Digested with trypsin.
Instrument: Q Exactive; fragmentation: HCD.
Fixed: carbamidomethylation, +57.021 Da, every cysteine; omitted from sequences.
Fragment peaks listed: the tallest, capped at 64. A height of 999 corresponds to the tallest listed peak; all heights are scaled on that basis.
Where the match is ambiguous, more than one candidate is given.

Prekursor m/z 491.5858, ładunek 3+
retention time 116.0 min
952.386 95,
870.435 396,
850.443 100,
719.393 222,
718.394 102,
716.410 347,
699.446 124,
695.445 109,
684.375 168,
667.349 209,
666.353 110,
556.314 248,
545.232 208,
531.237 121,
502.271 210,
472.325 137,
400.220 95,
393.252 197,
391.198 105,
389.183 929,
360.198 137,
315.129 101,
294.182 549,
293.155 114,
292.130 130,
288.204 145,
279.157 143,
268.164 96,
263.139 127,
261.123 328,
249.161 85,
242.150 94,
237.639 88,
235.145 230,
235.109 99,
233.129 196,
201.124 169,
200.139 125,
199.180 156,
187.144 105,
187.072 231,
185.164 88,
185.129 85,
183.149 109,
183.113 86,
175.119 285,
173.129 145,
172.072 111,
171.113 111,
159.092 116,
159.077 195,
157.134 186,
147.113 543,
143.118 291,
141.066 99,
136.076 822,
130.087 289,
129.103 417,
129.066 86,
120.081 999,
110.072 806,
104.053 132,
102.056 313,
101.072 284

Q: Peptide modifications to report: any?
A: No, there is none to report.

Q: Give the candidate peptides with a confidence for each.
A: PYQLTGEQYVFK
Confidence in the match: near certain

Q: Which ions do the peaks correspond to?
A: imm F at 120.081, b3 at 389.183, imm Y at 136.076, y2 at 294.182, y1 at 147.113, y1-H2O at 129.103, y7 at 870.435, b2 at 261.123, imm E at 102.056, y1-NH3 at 130.087, imm Q at 101.072, y4 at 556.314, int GE at 187.072, int YV-CO at 235.145, b4 at 502.271, y5-NH3 at 667.349, y3 at 393.252, a2 at 233.129, int TG at 159.077, y5 at 684.375, int YQ at 292.130, int YV at 263.139, int QYV at 391.198, int GEQ at 315.129, int TG-H2O at 141.066, int QLTG at 400.220, int QL at 242.150

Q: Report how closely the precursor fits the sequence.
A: The calculated m/z equals 491.5855; accordingly, the error equals +0.6 ppm.

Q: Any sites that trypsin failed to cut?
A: No missed cleavages.